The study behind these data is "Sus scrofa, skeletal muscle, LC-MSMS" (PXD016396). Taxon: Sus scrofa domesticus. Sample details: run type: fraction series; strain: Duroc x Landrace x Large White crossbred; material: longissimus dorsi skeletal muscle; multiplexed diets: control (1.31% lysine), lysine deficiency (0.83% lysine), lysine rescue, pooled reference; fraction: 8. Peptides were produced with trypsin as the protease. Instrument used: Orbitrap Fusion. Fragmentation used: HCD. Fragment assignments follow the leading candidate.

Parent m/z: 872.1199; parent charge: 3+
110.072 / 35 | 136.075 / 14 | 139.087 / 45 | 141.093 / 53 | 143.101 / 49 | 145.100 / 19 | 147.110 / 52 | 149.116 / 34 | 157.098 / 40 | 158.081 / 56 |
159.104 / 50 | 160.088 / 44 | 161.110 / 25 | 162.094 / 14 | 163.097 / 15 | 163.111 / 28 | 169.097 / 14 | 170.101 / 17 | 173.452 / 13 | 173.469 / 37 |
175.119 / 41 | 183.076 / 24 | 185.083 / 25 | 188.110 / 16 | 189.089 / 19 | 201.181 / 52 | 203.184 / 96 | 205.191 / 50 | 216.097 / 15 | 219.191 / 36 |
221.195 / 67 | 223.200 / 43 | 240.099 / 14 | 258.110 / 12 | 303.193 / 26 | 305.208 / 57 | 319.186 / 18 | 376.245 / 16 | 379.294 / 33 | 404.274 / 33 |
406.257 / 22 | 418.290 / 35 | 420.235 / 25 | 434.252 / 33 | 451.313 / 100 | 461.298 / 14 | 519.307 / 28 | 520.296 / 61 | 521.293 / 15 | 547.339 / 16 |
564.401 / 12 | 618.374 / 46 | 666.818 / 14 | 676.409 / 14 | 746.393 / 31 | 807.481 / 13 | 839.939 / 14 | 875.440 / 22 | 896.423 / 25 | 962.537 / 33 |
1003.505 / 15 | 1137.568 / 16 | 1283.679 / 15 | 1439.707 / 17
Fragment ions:
451.313 → y1
520.296 → b2
305.208 → whole tag
746.393 → b4
406.257 → b1
875.440 → b5
1003.505 → b6
807.481 → y4
Interpretation: [+304.2054]-TNPEEQSNQFQSLEQVK[+304.2054], 90%
PTMs: an iTRAQ 8-plex tag on the N-terminus and an iTRAQ 8-plex tag on K17; Formula: C98[13C]14H180N30[15N]2O39; Calculated monoisotopic mass: 2613.3496 Da; Mass error: -4.5 ppm; Precursor neutral mass: 2613.338 Da